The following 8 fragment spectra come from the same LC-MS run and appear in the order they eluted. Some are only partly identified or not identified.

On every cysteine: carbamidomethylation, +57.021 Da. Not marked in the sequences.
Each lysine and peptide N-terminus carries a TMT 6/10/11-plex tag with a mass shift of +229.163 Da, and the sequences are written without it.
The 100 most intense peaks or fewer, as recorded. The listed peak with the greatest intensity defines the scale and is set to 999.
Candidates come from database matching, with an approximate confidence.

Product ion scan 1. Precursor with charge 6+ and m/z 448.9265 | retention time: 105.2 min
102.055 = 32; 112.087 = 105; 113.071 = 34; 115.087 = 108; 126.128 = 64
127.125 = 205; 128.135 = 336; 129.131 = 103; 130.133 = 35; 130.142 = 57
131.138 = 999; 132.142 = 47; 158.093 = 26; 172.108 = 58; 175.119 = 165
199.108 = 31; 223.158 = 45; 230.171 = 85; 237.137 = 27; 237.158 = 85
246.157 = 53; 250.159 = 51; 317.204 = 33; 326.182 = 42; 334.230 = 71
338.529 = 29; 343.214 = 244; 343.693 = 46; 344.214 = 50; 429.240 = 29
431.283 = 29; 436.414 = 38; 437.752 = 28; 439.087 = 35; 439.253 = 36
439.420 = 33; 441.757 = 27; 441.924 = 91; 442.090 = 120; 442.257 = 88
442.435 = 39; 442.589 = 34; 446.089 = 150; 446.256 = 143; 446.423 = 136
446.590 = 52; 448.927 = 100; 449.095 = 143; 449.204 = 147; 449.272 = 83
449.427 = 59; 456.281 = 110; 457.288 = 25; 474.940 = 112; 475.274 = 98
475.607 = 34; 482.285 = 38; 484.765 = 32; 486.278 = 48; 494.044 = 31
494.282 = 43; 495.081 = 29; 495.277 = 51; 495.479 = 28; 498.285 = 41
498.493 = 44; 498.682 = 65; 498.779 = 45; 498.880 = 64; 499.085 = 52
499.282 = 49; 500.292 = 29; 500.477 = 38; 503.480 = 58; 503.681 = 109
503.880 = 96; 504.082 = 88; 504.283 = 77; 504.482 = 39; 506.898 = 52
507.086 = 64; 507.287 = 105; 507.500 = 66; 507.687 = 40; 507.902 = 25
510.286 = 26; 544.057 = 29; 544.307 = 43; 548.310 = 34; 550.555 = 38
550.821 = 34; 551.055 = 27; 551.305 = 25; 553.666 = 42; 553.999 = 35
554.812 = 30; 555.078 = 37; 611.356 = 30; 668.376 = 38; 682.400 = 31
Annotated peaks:
175.12 y1
246.16 y2
172.11 y3^2+
250.16 y4^2+
474.94 y11^3+
611.36 y14^3+
317.20 b1
237.16 b2^2+
429.24 b6^2+
507.29 b7^2+
338.53 b7^3+
682.40 b10^2+
158.09 y1-NH3
326.18 y3-NH3
482.29 y4-NH3
456.28 b2-NH3
498.29 b7-H2O^2+
498.78 b7-NH3^2+
446.09 p-NH3^6+
448.93 p^6+
102.06 imm E
112.09 imm R-NH3
230.17 whole tag
126.13 tag reporter
127.13 tag reporter
128.14 tag reporter
129.13 tag reporter
130.13 tag reporter
130.14 tag reporter
131.14 tag reporter
132.14 tag reporter 13C
446.26 p-NH3^6+ 13C
446.42 p-NH3^6+ 13C2
446.59 p-NH3^6+ 13C3
449.10 p^6+ 13C
457.29 b2-NH3 13C
475.27 y11^3+ 13C
475.61 y11^3+ 13C2
499.28 b7-NH3^2+ 13C
Top hit: SRPETGRPRPKGPEGERPAR (confidence 0.99)
Precursor error: +2.1 ppm
Explained intensity: 56%
Bonds covered: 10 of 19
Residues the ladder does not order: P3-G6, P8-R9, K11-E16

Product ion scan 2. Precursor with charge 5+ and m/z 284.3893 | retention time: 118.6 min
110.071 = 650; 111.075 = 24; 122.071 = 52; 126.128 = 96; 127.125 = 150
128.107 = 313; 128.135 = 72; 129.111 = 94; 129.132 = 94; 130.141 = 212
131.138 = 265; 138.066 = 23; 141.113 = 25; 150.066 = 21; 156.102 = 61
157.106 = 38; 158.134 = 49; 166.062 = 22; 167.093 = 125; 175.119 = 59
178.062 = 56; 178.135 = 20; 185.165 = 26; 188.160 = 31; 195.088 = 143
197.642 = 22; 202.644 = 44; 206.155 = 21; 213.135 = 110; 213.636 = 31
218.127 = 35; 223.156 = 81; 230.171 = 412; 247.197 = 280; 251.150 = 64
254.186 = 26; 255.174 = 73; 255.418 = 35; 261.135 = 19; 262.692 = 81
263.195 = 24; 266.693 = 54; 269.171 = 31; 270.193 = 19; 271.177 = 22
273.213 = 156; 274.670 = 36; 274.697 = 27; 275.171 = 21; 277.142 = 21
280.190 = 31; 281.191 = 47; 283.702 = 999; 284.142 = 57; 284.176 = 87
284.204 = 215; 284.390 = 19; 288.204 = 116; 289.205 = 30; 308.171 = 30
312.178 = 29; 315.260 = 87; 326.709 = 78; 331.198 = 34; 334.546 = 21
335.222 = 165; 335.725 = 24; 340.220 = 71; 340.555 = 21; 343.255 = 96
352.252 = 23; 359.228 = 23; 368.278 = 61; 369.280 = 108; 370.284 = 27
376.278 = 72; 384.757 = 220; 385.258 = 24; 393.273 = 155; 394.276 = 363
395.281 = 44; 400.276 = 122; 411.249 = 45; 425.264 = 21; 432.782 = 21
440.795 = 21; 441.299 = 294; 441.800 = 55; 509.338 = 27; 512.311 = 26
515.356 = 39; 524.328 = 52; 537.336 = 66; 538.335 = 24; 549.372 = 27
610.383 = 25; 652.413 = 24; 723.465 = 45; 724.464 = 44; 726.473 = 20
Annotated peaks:
376.28 y1
266.69 y2^2+
335.22 y3^2+
384.76 y4^2+
441.30 y5^2+
340.22 y6^3+
359.23 y7^3+
343.26 b1
400.28 b2
537.34 b3
269.17 b3^2+
515.36 y2-NH3
652.41 y3-NH3
326.71 y3-NH3^2+
432.78 y5-NH3^2+
315.26 a1
509.34 a3
284.39 p^5+
308.17 int(GHL)
110.07 imm H
230.17 whole tag
126.13 tag reporter
127.13 tag reporter
128.14 tag reporter
129.13 tag reporter
130.14 tag reporter
131.14 tag reporter
111.08 imm H 13C
335.73 y3^2+ 13C
340.56 y6^3+ 13C
385.26 y4^2+ 13C
441.80 y5^2+ 13C
538.34 b3 13C
Top hit: LGHLVHRK (confidence 0.99)
Precursor error: +1.3 ppm
Explained intensity: 41%
Bonds covered: 7 of 7
Residues the ladder does not order: none

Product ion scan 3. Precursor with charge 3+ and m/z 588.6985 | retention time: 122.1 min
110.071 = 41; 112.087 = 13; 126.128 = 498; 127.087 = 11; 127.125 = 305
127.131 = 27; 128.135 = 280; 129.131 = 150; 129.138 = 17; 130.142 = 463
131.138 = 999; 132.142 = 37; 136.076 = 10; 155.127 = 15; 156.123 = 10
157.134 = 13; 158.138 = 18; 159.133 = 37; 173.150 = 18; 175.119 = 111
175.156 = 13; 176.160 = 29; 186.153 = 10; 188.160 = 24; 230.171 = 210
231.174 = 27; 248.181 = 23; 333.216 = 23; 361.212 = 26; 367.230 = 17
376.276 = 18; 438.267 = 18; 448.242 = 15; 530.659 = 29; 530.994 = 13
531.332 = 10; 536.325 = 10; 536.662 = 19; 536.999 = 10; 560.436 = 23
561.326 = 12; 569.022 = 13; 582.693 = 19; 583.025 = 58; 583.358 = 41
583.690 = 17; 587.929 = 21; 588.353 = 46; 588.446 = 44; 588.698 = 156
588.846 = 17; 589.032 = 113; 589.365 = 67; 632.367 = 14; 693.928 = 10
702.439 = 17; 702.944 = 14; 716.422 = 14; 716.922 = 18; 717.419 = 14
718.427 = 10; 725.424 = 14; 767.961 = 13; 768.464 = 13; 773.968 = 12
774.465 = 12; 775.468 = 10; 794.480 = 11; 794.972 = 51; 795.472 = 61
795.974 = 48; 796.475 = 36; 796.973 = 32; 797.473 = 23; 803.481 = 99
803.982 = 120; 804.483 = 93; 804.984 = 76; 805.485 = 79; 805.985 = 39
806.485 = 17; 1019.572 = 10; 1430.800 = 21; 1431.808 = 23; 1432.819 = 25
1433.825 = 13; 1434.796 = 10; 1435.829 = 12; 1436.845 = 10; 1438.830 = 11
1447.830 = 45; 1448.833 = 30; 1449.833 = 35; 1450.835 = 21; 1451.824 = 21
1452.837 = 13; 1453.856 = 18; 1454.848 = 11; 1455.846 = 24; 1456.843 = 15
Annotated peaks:
175.12 y1
702.44 y8^2+
361.21 b1
448.24 b2
561.33 b3
632.37 b4
795.47 b8^2+
693.93 y8-NH3^2+
333.22 a1
582.69 p-H2O^3+
583.03 p-NH3^3+
588.70 p^3+
112.09 imm R-NH3
230.17 whole tag
126.13 tag reporter
127.13 tag reporter
127.13 tag reporter
128.14 tag reporter
129.13 tag reporter
129.14 tag reporter
130.14 tag reporter
131.14 tag reporter
132.14 tag reporter 13C
231.17 whole tag 13C
583.36 p-NH3^3+ 13C
583.69 p-NH3^3+ 13C2
589.03 p^3+ 13C
589.37 p^3+ 13C2
702.94 y8^2+ 13C
795.97 b8^2+ 13C
796.48 b8^2+ 13C2
796.97 b8^2+ 13C3
Top hit: MSLAQKKDR (confidence 0.99)
Precursor error: +2.3 ppm
Explained intensity: 70%
Bonds covered: 5 of 8
Residues the ladder does not order: Q5-D8

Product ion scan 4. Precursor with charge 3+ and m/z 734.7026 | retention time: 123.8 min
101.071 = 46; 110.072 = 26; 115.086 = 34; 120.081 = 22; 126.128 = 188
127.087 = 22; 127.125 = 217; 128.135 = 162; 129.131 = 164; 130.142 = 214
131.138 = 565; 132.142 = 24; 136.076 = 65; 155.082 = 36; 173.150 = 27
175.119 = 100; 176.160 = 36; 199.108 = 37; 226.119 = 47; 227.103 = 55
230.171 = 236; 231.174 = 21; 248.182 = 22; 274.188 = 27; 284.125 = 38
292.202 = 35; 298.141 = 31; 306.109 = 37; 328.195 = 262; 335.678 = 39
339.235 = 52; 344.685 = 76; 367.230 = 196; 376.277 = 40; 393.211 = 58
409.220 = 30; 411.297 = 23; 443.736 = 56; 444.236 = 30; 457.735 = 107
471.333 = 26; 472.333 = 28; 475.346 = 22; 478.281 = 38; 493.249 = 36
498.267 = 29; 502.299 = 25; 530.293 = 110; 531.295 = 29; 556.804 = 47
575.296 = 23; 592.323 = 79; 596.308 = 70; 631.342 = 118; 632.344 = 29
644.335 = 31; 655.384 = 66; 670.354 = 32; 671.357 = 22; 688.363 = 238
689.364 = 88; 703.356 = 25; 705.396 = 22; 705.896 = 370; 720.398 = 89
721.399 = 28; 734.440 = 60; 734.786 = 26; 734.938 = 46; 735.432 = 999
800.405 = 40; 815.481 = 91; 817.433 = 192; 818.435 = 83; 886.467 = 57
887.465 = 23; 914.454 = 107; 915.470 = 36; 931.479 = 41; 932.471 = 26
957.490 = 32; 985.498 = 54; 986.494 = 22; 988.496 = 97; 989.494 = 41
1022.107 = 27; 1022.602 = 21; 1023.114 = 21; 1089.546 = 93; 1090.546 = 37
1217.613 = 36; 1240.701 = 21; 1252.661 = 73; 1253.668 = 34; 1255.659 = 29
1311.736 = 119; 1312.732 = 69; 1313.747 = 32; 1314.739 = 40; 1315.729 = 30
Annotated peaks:
175.12 y1
274.19 y2
478.28 y4
592.32 y5
817.43 y7
409.22 y7^2+
931.48 y8
988.50 y9
1089.55 y10
1217.61 y11
367.23 b1
530.29 b2
631.34 b3
688.36 b4
344.69 b4^2+
393.21 b5^2+
914.45 b6
457.74 b6^2+
985.50 b7
493.25 b7^2+
575.30 y5-NH3
703.36 y6-NH3
800.41 y7-NH3
670.35 b4-H2O
335.68 b4-H2O^2+
339.24 a1
502.30 a2
886.47 a6
127.09 int(GP-CO)
155.08 int(GP)
199.11 int(PE-CO)
226.12 int(PQ)
227.10 int(PE)
284.13 int(GPE)
298.14 int(PEA)
101.07 imm Q
110.07 imm H
120.08 imm F
136.08 imm Y
230.17 whole tag
126.13 tag reporter
127.13 tag reporter
128.14 tag reporter
129.13 tag reporter
130.14 tag reporter
131.14 tag reporter
132.14 tag reporter 13C
231.17 whole tag 13C
531.30 b2 13C
632.34 b3 13C
671.36 b4-H2O 13C
689.36 b4 13C
818.44 y7 13C
887.47 a6 13C
986.49 b7 13C
989.49 y9 13C
1090.55 y10 13C
Top hit: HYTGPEAQTGNPQNGFVR (confidence 0.99)
Precursor error: +2.0 ppm
Explained intensity: 59%
Bonds covered: 15 of 17
Residues the ladder does not order: P12-Q13, G15-F16

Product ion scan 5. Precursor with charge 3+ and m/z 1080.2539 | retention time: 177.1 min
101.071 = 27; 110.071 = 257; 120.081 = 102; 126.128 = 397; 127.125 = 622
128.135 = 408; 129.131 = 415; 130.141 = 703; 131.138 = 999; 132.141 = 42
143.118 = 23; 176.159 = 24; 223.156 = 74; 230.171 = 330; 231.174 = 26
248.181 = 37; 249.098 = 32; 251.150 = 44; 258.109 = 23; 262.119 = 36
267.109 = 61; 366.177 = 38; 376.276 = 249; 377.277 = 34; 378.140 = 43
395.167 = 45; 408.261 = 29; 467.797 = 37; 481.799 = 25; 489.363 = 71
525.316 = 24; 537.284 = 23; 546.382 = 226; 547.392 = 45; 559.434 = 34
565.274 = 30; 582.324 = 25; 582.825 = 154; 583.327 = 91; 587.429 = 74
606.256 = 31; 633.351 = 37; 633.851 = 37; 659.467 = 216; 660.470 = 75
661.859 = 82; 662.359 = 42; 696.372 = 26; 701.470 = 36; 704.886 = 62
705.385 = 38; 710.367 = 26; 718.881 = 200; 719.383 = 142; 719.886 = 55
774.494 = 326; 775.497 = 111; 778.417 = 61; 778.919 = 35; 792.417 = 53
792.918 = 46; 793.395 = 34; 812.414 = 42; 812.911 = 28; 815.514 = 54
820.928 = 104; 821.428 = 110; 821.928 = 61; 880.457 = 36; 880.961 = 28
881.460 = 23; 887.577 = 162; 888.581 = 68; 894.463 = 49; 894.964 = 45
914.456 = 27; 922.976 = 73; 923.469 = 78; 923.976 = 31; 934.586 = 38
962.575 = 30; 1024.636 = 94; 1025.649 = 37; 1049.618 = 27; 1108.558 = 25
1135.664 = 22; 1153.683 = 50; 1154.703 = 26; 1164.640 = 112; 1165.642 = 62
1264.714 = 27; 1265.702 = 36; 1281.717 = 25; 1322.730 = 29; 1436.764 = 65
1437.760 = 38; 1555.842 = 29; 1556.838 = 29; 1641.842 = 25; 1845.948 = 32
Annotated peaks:
376.28 y1
489.36 y2
546.38 y3
659.47 y4
774.49 y5
887.58 y6
1024.64 y7
1153.68 y8
1281.72 y9
587.43 b1
701.47 b2
815.51 b3
408.26 b3^2+
962.58 b4
481.80 b4^2+
1049.62 b5
525.32 b5^2+
1164.64 b6
582.83 b6^2+
1265.70 b7
633.35 b7^2+
1322.73 b8
661.86 b8^2+
1436.76 b9
718.88 b9^2+
792.42 b10^2+
820.93 b11^2+
894.46 b12^2+
922.98 b13^2+
1135.66 y8-H2O
1264.71 y9-NH3
710.37 b9-NH3^2+
812.41 b11-NH3^2+
914.46 b13-NH3^2+
559.43 a1
934.59 a4
223.16 int(HI-CO)
249.10 int(EH-H2O)
251.15 int(HI)
258.11 int(QE)
262.12 int(NF)
267.11 int(EH)
366.18 int(HID)
395.17 int(QEH)
101.07 imm Q
110.07 imm H
120.08 imm F
230.17 whole tag
126.13 tag reporter
127.13 tag reporter
128.14 tag reporter
129.13 tag reporter
130.14 tag reporter
131.14 tag reporter
132.14 tag reporter 13C
231.17 whole tag 13C
377.28 y1 13C
583.33 b6^2+ 13C
633.85 b7^2+ 13C
660.47 y4 13C
662.36 b8^2+ 13C
719.38 b9^2+ 13C
719.89 b9^2+ 13C2
775.50 y5 13C
792.92 b10^2+ 13C
812.91 b11-NH3^2+ 13C
821.43 b11^2+ 13C
821.93 b11^2+ 13C2
888.58 y6 13C
894.96 b12^2+ 13C
1165.64 b6 13C
1437.76 b9 13C
Top hit: KNNFSDTGNFGFGIQEHIDLGIK (confidence 0.99)
Precursor error: +0.2 ppm
Explained intensity: 90%
Bonds covered: 22 of 22
Residues the ladder does not order: none

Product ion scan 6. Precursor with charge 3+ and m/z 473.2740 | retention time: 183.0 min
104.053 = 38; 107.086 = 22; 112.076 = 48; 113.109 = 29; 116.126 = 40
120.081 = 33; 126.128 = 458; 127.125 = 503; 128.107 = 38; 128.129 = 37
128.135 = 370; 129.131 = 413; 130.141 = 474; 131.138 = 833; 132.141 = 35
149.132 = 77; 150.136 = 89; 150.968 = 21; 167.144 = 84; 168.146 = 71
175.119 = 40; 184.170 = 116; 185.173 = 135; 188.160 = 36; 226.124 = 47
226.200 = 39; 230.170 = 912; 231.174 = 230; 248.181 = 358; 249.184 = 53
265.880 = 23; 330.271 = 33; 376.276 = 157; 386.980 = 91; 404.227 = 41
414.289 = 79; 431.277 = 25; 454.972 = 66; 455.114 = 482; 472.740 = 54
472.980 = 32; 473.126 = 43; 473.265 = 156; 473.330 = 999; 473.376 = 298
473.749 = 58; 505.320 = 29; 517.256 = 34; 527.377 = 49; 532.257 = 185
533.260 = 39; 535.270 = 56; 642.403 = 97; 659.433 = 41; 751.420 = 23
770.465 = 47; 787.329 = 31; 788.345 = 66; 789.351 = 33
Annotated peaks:
175.12 y1
404.23 y4
535.27 y5
414.29 b2
527.38 b3
642.40 b4
770.47 b5
517.26 y5-H2O
104.05 imm M
230.17 whole tag
126.13 tag reporter
127.13 tag reporter
128.13 tag reporter
128.14 tag reporter
129.13 tag reporter
130.14 tag reporter
131.14 tag reporter
132.14 tag reporter 13C
231.17 whole tag 13C
Top hit: ALLDQLMGTAR (confidence 0.90)
Precursor error: +2.8 ppm
Explained intensity: 52%
Bonds covered: 7 of 10
Residues the ladder does not order: A1-L2, G8-A10

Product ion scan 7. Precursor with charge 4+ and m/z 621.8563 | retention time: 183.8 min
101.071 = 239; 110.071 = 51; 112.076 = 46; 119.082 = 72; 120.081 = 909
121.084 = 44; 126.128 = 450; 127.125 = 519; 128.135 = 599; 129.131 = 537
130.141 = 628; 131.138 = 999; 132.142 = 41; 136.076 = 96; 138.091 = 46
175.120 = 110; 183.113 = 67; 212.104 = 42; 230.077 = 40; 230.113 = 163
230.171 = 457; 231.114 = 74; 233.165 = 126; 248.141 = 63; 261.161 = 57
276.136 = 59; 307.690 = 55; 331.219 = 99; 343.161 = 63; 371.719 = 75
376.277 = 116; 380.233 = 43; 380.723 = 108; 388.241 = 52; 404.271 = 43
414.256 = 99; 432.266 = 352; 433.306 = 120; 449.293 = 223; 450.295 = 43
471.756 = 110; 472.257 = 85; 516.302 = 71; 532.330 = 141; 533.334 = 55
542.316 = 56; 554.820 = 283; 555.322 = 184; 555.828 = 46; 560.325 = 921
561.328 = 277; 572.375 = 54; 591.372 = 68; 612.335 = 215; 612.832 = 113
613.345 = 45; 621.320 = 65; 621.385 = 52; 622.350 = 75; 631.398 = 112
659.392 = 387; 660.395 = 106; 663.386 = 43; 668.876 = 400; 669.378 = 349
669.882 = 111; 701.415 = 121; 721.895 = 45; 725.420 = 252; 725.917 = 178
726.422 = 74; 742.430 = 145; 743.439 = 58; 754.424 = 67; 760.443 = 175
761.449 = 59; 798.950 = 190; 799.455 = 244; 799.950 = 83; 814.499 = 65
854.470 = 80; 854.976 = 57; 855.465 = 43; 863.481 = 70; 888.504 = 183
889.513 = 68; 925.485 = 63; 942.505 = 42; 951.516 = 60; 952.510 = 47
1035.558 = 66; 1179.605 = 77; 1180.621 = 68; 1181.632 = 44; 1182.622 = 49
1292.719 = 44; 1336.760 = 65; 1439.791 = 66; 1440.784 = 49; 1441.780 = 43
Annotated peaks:
376.28 y1
433.31 y2
554.82 y7^2+
612.34 y8^2+
1336.76 y9
668.88 y9^2+
725.42 y10^2+
798.95 y11^2+
331.22 b1
432.27 b2
560.33 b3
659.39 b4
760.44 b5
888.50 b6
1035.56 b7
572.38 y3-NH3
701.42 y4-NH3
814.50 y5-NH3
854.47 y12-NH3^2+
414.26 b2-H2O
542.32 b3-H2O
742.43 b5-H2O
404.27 a2
532.33 a3
631.40 a4
212.10 int(TQ-H2O)
230.08 int(DN)
230.11 int(TQ)
233.17 int(FI-CO)
248.14 int(QF-CO)
261.16 int(FI)
276.14 int(QF)
343.16 int(LDN)
101.07 imm Q
120.08 imm F
136.08 imm Y
230.17 whole tag
126.13 tag reporter
127.13 tag reporter
128.14 tag reporter
129.13 tag reporter
130.14 tag reporter
131.14 tag reporter
121.08 imm F 13C
132.14 tag reporter 13C
533.33 a3 13C
555.32 y7^2+ 13C
555.83 y7^2+ 13C2
561.33 b3 13C
612.83 y8^2+ 13C
660.40 b4 13C
669.38 y9^2+ 13C
669.88 y9^2+ 13C2
725.92 y10^2+ 13C
726.42 y10^2+ 13C2
743.44 b5-H2O 13C
761.45 b5 13C
799.46 y11^2+ 13C
799.95 y11^2+ 13C2
854.98 y12-NH3^2+ 13C
889.51 b6 13C
Top hit: TTQVTQFILDNYIERGK (confidence 0.99)
Precursor error: +6.9 ppm
Explained intensity: 84%
Bonds covered: 12 of 16
Residues the ladder does not order: N11-R15

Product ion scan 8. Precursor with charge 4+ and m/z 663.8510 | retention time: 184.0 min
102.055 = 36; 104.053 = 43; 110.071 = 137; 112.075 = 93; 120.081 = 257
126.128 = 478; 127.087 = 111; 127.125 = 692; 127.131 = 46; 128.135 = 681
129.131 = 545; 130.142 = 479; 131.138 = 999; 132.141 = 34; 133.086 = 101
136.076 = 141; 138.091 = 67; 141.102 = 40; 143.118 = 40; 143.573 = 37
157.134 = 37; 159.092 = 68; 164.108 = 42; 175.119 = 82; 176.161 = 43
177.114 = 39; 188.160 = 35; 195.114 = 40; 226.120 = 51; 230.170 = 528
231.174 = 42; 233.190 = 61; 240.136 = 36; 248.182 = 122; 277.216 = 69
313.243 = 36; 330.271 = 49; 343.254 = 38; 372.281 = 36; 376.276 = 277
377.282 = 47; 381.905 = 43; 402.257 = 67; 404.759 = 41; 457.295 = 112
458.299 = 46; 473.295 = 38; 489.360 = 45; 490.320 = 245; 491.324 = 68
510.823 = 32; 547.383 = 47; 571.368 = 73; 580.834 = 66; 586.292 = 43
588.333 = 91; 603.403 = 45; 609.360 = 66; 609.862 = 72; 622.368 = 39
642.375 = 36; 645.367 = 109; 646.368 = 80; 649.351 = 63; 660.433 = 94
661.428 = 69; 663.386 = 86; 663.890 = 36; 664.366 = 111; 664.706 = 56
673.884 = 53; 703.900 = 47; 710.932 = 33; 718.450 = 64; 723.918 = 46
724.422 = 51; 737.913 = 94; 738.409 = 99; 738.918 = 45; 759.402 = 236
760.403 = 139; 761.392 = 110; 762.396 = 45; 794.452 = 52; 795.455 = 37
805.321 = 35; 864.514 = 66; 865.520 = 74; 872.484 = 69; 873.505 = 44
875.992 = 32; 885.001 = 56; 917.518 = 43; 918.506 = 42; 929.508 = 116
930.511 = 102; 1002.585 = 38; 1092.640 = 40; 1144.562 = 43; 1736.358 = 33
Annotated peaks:
376.28 y1
490.32 y2
603.40 y3
660.43 y4
864.51 y6
457.30 b3
588.33 b4
645.37 b5
759.40 b6
872.48 b7
929.51 b8
473.30 y2-NH3
372.28 a2
226.12 int(GPA)
102.06 imm E
104.05 imm M
120.08 imm F
230.17 whole tag
126.13 tag reporter
127.13 tag reporter
127.13 tag reporter
128.14 tag reporter
129.13 tag reporter
130.14 tag reporter
131.14 tag reporter
132.14 tag reporter 13C
231.17 whole tag 13C
377.28 y1 13C
458.30 b3 13C
491.32 y2 13C
646.37 b5 13C
760.40 b6 13C
930.51 b8 13C
Top hit: GIGMGNLGPAGM[Oxidation]GMEGIGFGINK (confidence 0.50); else GIGMGNLGPAGMGM[Oxidation]EGIGFGINK (confidence 0.50)

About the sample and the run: The sample under study is from Mus musculus. Conditions of this sample: strain: C3H/10T1/2; material: cell lysate; extract: 4xS1m aptamer RNA pulldown, RNase A eluate. The digestion used trypsin. These are HCD spectra acquired on LTQ Orbitrap Elite.